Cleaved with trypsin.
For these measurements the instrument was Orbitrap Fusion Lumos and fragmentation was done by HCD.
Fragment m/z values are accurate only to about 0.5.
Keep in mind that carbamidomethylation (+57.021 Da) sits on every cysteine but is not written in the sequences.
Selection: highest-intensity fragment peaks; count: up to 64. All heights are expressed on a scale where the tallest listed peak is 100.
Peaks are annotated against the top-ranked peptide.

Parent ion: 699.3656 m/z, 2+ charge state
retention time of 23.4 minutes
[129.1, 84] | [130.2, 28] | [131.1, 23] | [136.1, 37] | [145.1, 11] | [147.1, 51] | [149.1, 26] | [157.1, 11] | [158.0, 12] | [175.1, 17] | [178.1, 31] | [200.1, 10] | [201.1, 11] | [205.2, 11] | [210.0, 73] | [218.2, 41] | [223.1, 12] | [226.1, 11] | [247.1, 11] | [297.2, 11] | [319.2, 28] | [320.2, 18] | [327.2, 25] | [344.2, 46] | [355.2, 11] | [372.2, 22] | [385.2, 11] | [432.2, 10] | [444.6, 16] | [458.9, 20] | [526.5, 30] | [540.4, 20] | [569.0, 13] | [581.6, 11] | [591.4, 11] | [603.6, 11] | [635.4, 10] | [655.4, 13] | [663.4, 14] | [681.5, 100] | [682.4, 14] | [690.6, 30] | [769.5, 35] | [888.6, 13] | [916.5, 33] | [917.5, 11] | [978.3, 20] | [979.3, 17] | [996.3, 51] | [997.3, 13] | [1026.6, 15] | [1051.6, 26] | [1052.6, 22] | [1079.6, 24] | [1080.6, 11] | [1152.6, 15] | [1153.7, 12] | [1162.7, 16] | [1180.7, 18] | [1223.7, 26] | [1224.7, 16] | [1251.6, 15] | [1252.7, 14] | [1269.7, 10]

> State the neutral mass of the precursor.
1396.717 Da; that is (m/z − 1.00728) times 2.

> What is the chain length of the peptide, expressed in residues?
Residue count: 12.

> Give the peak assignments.
ion	m/z
y1 +K	147.1
y2 +A	218.2
y3 +T	319.2
y9	1026.6
b3 +SKR	372.2
b7	769.5
b7^2+	385.2
b8 +F	916.5
b8^2+	458.9
b9 +Y	1079.6
b9^2+	540.4
b10 +T	1180.7
b11 +A	1251.6
y1-18	129.1
y2-18	200.1
b3-17	355.2
a3	344.2
a9	1051.6
a10	1152.6
a11	1223.7
p-18^2+	690.6
imm. Y	136.1
b8 M+1	917.5
b9 M+1	1080.6
b11 M+1	1252.7

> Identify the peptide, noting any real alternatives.
SKRPNGEFYTAK
Estimated confidence: 99%

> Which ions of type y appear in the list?
y1, y2, y3 and y9.

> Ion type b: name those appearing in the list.
b3, b7, b8, b9, b10 and b11.

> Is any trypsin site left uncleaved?
1, namely after K2.